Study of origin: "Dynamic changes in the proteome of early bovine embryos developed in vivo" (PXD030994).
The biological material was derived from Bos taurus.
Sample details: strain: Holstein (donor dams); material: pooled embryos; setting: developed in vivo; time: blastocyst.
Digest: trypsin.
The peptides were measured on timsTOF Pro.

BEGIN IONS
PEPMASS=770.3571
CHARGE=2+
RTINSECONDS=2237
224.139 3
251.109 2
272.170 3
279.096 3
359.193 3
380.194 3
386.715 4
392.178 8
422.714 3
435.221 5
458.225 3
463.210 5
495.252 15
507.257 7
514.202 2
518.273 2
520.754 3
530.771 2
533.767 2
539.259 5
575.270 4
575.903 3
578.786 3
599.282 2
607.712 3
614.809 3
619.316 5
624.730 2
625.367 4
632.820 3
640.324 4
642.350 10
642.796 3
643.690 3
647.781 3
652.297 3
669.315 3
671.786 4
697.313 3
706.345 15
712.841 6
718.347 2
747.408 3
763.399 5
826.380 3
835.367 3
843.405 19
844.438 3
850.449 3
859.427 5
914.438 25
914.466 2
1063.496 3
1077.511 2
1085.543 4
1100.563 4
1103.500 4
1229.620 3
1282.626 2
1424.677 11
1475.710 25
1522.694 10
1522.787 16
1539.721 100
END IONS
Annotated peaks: 914.438 = y8, 843.405 = y7, 706.345 = y6, 1424.677 = y12, 642.350 = y6-CH4SO, 392.178 = b3, 507.257 = y9-CH4SO^2+, 712.841 = y12^2+, 463.210 = b4, 619.316 = y5, 435.221 = a4, 539.259 = y9^2+, 1103.500 = b10-H2O, 697.313 = b6, 826.380 = y7-NH3, 850.449 = y8-CH4SO, 279.096 = b2, 272.170 = y2, 669.315 = a6, 1077.511 = y9, 518.273 = y4
First choice: DYIAYAHSTVM[Oxidation]PR (very strong)
PTMs: oxidation on M11
Theoretical neutral mass: 1538.7188 Da
Precursor error: -12.4 ppm
Explained intensity: 34%
Cleavages seen: 10 of 12
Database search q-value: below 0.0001
Source protein: DNA replication licensing factor MCM4 (MCM4, A0AAA9S1P6)
Species: Bos taurus
Neutral mass: 1538.700 Da
Order not shown by the fragments: V10-M11, P12-R13